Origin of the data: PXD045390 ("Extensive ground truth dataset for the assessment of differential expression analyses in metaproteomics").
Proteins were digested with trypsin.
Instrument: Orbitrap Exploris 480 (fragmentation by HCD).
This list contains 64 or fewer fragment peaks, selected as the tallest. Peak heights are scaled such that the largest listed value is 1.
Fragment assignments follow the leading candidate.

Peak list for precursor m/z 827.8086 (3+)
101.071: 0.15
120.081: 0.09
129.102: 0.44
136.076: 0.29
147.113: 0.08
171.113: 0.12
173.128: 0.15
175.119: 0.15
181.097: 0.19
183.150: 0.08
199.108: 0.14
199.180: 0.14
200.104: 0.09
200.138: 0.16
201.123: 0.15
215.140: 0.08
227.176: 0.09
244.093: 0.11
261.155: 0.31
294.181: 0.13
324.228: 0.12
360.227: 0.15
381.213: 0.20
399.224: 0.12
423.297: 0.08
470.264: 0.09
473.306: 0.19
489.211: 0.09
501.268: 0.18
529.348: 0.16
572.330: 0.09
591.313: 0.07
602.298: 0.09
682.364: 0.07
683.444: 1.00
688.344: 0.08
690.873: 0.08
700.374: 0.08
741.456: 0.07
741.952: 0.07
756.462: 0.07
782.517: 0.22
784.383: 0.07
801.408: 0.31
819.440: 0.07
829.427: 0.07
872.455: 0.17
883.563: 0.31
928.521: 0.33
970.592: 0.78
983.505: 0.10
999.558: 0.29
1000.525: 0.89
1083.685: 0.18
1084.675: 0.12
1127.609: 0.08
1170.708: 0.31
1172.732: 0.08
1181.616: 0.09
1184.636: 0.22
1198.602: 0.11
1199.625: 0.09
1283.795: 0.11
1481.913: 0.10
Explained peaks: 147.113 y1, 261.155 y2, 360.227 y3, 473.306 y4, 683.444 y6, 782.517 y7, 883.563 y8, 970.592 y9, 1083.685 y10, 1170.708 y11, 1283.795 y12, 1481.913 y14, 741.456 y14++, 200.138 b2, 688.344 b6, 872.455 b8, 1000.525 b9, 1198.602 b11, 129.102 y1-H2O, 983.505 b9-NH3, 1181.616 b11-NH3, 591.313 b11-NH3++, 690.873 b13-H2O++, 171.113 int(PT-CO), 173.128 int(LS-CO), 181.097 int(PT-H2O), 199.108 int(PT), 200.104 int(AQ), 201.123 int(LS), 215.140 int(TL), 324.228 int(PIL), 399.224 int(PTLS), 423.297 int(VPIL), 489.211 int(PNNY), 602.298 int(PNNYI), 101.071 Imm-Q, 136.076 Imm-Y, 741.952 y14++ iso1
Peptide matches:
1. AKPNNYIAQPTLSLSTVPILVNK (prob. 99%)
Mods: none | Chemical formula: C113H189N29O33 | Calculated mass: 2480.4003 Da | Error: +1.5 ppm | Share of listed intensity explained: 70% | Bond coverage: 15 of 22
Probably co-isolated: LLDQGQAGDNIGALIR [z=2] - 175.119 y1, 227.176 b2, 470.264 b4, 529.348 y5, 928.521 y9, 999.558 y10, 1184.636 y12